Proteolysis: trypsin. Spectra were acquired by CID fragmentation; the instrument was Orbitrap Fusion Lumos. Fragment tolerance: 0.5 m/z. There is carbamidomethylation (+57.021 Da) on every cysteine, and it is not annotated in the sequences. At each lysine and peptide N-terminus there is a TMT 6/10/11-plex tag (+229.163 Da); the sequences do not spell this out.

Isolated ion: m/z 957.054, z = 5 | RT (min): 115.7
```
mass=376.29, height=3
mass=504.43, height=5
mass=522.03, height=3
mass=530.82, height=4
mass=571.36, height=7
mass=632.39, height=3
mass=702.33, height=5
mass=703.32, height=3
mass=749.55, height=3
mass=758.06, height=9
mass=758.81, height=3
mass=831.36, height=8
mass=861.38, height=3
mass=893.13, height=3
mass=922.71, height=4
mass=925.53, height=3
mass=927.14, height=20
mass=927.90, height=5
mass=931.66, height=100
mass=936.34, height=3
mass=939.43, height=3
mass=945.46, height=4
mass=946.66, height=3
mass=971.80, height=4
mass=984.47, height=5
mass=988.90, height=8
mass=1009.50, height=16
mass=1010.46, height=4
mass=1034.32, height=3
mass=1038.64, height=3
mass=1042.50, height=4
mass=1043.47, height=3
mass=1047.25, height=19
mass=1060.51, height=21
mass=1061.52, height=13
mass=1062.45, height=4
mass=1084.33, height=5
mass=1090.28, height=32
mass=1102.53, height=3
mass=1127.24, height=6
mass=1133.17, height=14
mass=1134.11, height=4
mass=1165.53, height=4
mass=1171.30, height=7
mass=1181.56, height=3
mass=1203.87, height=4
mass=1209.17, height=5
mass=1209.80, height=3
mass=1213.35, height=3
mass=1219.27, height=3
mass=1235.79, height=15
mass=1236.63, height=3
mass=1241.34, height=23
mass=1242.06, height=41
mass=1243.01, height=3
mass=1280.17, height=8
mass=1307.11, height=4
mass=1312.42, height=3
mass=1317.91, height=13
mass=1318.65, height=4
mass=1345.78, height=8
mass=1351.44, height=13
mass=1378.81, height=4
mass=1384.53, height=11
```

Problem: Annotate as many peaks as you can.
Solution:
- 376.29: y1 +K
- 504.43: y2 +Q
- 632.39: y3 +Q
- 1009.50: y24^3
- 1047.25: y25^3 +I
- 1090.28: y26^3 +E
- 1133.17: y27^3 +E
- 1241.34: y30^3 +PNN
- 1317.91: y32^3 +ND
- 571.36: b3 +NLN
- 702.33: b4 +M
- 831.36: b5 +E
- 945.46: b6 +N
- 1060.51: b7 +D
- 758.06: b11^2
- 1042.50: b7-H2O
- 703.32: b4 isotope
- 1061.52: b7 isotope

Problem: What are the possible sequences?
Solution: NLNMENDPNNEEIDEVTHPNGNYDTELQALHEMVQQK
Confidence in the match: confident
Other candidates: nothing close

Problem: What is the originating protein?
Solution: Phosphoinositide 3-kinase regulatory subunit 4 (PIK3R4, Q99570), residues 504 to 540.